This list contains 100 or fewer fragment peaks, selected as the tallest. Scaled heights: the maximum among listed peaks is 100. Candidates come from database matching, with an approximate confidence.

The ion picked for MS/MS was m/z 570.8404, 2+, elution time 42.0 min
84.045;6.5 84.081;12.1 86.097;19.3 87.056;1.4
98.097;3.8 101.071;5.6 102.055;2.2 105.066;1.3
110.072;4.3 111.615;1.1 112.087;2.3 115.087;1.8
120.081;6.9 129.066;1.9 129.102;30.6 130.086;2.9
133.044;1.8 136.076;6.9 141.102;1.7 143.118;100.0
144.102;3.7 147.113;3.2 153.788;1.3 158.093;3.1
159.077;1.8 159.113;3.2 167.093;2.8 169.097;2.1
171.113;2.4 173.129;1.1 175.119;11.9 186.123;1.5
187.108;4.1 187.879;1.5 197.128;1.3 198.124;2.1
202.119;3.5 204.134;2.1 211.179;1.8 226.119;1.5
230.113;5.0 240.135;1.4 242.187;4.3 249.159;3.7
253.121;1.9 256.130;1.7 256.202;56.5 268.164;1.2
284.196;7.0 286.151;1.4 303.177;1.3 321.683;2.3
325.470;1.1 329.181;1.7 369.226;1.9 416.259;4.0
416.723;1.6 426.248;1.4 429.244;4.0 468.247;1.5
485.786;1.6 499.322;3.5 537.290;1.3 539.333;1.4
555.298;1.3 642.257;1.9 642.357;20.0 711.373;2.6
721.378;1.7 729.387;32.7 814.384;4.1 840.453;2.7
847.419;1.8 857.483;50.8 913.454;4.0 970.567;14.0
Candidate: (+57.02)-ILKSPEIQR
ID confidence: medium
Measured neutral mass: 1139.666 Da
Ion assignments: 84.045 imm. E-H2O | 84.081 imm. K-NH3 | 86.097 imm. L/I | 101.071 imm. Q | 102.055 imm. E | 112.087 imm. R-NH3 | 143.118 a1 | 158.093 y1-NH3 | 171.113 b1 | 175.119 y1 | 242.187 internal-LK | 256.202 a2 | 284.196 b2 | 286.151 y2-NH3 | 303.177 y2 | 321.683 y5++ | 416.259 y3 | 429.244 y7++ | 468.247 internal-PEIQ | 485.786 y8++ | 499.322 b4 | 642.357 y5 | 711.373 y6-H2O | 729.387 y6 | 840.453 y7-NH3 | 857.483 y7 | 970.567 y8

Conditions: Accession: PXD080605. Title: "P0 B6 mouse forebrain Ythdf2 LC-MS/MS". organism=Mus musculus. Sample details: strain: C57BL/6; material: forebrain; time: postnatal day 0; genotype: Mettl14 conditional knockout (Nestin-Cre); treatment: Ythdf2 antibody pull-down; extract: co-immunoprecipitation, in-gel digest. Peptides were generated by digestion with trypsin. Run on Q Exactive Plus, fragmented with HCD.